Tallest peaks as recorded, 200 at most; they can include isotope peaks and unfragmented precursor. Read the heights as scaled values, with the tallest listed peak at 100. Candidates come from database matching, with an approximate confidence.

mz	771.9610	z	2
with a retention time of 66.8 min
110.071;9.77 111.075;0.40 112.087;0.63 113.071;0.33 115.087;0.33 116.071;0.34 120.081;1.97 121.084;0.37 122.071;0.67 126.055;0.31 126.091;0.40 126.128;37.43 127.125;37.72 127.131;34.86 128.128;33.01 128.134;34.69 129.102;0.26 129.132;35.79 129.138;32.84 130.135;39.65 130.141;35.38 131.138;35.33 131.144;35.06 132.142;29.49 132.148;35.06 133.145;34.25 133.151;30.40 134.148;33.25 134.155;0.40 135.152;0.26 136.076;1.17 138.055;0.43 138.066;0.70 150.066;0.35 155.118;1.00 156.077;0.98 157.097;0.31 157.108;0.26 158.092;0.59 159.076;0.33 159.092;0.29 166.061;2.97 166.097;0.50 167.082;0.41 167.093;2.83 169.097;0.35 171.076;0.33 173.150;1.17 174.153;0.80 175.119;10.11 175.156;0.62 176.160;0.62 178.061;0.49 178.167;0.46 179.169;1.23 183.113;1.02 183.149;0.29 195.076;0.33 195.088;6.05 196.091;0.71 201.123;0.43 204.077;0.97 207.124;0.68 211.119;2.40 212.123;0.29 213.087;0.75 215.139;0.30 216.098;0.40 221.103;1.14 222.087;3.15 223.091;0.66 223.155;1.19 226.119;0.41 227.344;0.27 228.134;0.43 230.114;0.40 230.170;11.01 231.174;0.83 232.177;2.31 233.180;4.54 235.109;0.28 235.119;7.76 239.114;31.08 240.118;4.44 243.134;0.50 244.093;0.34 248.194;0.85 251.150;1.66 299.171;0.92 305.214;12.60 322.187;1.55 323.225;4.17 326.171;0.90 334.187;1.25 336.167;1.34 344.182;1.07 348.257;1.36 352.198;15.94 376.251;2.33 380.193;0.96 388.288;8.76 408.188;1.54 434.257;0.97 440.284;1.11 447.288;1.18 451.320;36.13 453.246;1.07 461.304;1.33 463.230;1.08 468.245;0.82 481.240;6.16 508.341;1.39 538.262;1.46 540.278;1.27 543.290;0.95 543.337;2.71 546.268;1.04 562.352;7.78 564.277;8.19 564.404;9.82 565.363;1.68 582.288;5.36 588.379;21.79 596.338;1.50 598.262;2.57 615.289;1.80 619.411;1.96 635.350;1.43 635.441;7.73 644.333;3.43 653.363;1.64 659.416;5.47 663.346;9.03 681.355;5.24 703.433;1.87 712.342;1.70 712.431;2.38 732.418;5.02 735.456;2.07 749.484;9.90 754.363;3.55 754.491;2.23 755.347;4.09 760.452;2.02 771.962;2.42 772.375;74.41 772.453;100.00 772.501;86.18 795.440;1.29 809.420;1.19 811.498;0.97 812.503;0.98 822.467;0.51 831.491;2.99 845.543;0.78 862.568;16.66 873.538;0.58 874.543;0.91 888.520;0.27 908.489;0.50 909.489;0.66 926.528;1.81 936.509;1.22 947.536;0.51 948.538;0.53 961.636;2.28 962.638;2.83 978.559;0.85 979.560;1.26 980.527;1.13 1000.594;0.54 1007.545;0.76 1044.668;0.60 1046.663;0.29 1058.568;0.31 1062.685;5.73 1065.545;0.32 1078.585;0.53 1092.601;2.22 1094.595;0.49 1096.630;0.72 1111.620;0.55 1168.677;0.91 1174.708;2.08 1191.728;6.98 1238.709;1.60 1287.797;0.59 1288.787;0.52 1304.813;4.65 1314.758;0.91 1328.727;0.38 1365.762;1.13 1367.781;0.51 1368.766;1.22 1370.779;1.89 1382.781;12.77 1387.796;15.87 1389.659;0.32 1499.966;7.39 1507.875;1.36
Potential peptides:
1. THIETVINALK(+304.21) [firm]
Modifications: a TMTpro tag on K11; Calculated monoisotopic mass: 1541.9102 Da; Mass error: -1.8 ppm; Matched intensity: 60%; Cleavages seen: 9 of 10; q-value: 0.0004; Protein match: AP-2 complex subunit alpha-2 (Ap2a2, P18484); Location: 367-377
Peaks accounted for: 110.071 is imm. H | 111.075 is imm. H iso1 | 126.128 is tag reporter | 127.125 is tag reporter | 127.131 is tag reporter | 128.128 is tag reporter | 128.134 is tag reporter | 129.132 is tag reporter | 129.138 is tag reporter | 130.135 is tag reporter | 130.141 is tag reporter | 131.138 is tag reporter | 131.144 is tag reporter | 132.142 is tag reporter | 132.148 is tag reporter | 133.145 is tag reporter | 133.151 is tag reporter | 134.148 is tag reporter | 134.155 is tag reporter | 135.152 is tag reporter | 183.113 is TV-H2O internal | 201.123 is TV internal | 211.119 is a2 | 212.123 is a2 iso1 | 215.139 is IE-CO internal | 221.103 is b2-H2O | 223.155 is HI-CO internal | 228.134 is IN internal | 239.114 is b2 | 240.118 is b2 iso1 | 243.134 is IE internal | 251.150 is HI internal | 299.171 is INA internal | 305.214 is cleaved tag | 326.171 is IET-H2O internal | 334.187 is b3-H2O | 344.182 is IET internal | 352.198 is b3 | 380.193 is HIE internal | 451.320 is y1 | 453.246 is a4 | 463.230 is b4-H2O | 481.240 is b4 | 564.277 is b5-H2O | 564.404 is y2 | 582.288 is b5 | 635.441 is y3 | 653.363 is a6 | 663.346 is b6-H2O | 681.355 is b6 | 712.431 is y10-H2O++ | 749.484 is y4 | 771.962 is prec++ | 845.543 is y5-NH3 | 862.568 is y5 | 908.489 is b8 | 961.636 is y6 | 1044.668 is y7-H2O | 1062.685 is y7 | 1092.601 is b10 | 1174.708 is y8-NH3 | 1191.728 is y8 | 1304.813 is y9

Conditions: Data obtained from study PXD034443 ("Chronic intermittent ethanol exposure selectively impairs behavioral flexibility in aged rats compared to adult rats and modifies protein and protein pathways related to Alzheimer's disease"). Sampled organism(s): Rattus norvegicus. Sample details: material: hippocampus; time: young adult (8 weeks old at start); tmt mix: ethanol gavage and water gavage rats; fraction: 6. enzyme=trypsin. Mass spectrometer: Q Exactive HF.